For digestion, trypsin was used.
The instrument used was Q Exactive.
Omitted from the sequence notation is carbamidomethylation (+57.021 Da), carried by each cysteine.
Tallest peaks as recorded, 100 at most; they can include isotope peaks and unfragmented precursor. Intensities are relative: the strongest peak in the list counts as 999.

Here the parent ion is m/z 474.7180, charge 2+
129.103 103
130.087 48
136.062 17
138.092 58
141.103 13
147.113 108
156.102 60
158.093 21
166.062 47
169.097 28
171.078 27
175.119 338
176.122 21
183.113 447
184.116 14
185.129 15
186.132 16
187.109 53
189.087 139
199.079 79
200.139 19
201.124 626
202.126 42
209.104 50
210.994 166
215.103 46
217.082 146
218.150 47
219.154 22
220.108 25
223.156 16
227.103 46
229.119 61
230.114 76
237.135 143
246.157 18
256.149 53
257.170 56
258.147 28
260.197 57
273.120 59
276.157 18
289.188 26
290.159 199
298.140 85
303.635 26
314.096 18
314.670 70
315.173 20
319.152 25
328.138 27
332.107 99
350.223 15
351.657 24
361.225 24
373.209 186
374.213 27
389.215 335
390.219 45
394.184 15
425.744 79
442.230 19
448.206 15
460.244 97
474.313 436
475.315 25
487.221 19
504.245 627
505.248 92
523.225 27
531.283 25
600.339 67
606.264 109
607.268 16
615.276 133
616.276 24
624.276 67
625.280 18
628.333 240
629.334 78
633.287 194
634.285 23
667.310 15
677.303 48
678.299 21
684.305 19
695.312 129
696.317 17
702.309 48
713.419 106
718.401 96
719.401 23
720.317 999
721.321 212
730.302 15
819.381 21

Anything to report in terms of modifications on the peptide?
None.

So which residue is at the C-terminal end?
R = arginine.

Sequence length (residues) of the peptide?
8 amino acid residues.

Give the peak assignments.
| m/z | ion |
|---|---|
| 175.119 | y(1) +R |
| 389.215 | y(3) +VD |
| 504.245 | y(4) +D |
| 633.287 | y(5) +E |
| 720.317 | y(6) +S |
| 819.381 | y(7) +V |
| 229.119 | b(2) +EV |
| 158.093 | y(1)-NH3 |
| 273.120 | y(2)-NH3 |
| 487.221 | y(4)-NH3 |
| 615.276 | y(5)-H2O |
| 702.309 | y(6)-H2O |
| 351.657 | y(6)-H2O++ |
| 298.140 | b(3)-H2O |
| 201.124 | a(2) |
| 169.097 | VS-H2O internal |
| 187.109 | VS internal |
| 189.087 | SE-CO internal |
| 215.103 | DV internal |
| 217.082 | SE internal |
| 314.096 | SED-H2O internal |
| 332.107 | SED internal |
| 176.122 | y(1) iso1 |
| 202.126 | a(2) iso1 |
| 390.219 | y(3) iso1 |
| 505.248 | y(4) iso1 |
| 616.276 | y(5)-H2O iso1 |
| 634.285 | y(5) iso1 |
| 721.321 | y(6) iso1 |

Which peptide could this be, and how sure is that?
1. EVSEDVDR [0.99]

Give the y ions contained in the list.
y1, y3, y4, y5, y6 and y7.